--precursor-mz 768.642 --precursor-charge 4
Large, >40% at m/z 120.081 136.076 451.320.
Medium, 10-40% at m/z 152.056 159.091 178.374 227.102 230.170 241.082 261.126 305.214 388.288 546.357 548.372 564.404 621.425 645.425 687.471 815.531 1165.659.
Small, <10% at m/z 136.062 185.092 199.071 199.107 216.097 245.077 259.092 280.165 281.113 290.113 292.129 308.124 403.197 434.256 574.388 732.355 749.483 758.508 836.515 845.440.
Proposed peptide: YGSIIDTIYQASGSTIDWTYSQGIK[TMTpro], 90%
Modifications: a TMTpro tag on K25
Molecular formula: C133[13C]7H212N30[15N]2O45
Theoretical neutral mass: 3070.5460 Da
Bond coverage: 6 of 24
Source protein: Carboxypeptidase A1 (Cpa1, Q7TPZ8)
Protein positions: 350-374
Observed mass: 3070.539 Da
Stretches of unproven order: Y1-S3, I4-Y20
Labelled peaks: 136.076 immonium Y; 159.091 immonium W; 216.097 SQ internal; 290.113 b3-H2O; 292.129 YQ internal; 305.214 intact tag; 308.124 b3; 403.197 b4-H2O; 451.320 y1; 564.404 y2; 621.425 y3; 732.355 b7-H2O; 749.483 y4; 836.515 y5; 845.440 b8-H2O

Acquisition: The sample was prepared from Mus musculus. Conditions of this sample: material: pancreas tissue; extract: phosphopeptide enrichment (Fe-NTA). The proteins were cleaved with trypsin. Note that the data were acquired on Orbitrap Fusion Lumos with HCD fragmentation.